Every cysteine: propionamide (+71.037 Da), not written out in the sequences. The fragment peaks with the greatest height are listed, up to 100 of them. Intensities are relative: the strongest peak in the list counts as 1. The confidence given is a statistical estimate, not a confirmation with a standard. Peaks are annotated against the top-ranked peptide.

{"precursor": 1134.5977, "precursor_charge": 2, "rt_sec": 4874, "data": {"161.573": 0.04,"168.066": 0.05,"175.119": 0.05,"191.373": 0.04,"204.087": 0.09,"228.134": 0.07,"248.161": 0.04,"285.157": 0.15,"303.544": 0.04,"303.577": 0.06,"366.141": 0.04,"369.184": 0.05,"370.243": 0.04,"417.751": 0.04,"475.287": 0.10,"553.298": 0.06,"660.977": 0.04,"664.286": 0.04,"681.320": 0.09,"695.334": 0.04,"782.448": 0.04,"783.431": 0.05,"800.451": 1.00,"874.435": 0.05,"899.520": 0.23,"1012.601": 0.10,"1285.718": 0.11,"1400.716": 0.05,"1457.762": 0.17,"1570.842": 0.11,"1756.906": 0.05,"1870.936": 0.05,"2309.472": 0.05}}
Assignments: 248.161 -> y2, 475.287 -> y4, 800.451 -> y7, 899.520 -> y8, 1012.601 -> y9, 1285.718 -> y11, 1457.762 -> y13, 1570.842 -> y14, 1756.906 -> y16, 1870.936 -> y17, 285.157 -> b3, 782.448 -> y7-H2O, 783.431 -> y7-NH3, 681.320 -> b7-NH3, 228.134 -> internal NL, 553.298 -> internal PLDNL
Leading candidate: VANLNGELGDSWIVPLDNLTK (prob. 99%)
PTMs: none; Monoisotopic mass: 2267.1798 Da; Explained intensity: 75%; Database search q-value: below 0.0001; Organism: Bos taurus; Measured neutral mass: 2267.181 Da; Order not shown by the fragments: V1-N3, G6-E7, G9-D10, S11-W12, P15-D17, N18-L19, T20-K21

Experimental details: The sample under study is from Bos taurus. Sample conditions: strain: German Holstein; material: kidney cortex and medulla; medium: total mixed ration, 15% crude protein. Proteins were digested with trypsin. Acquisition instrument: Q Exactive HF.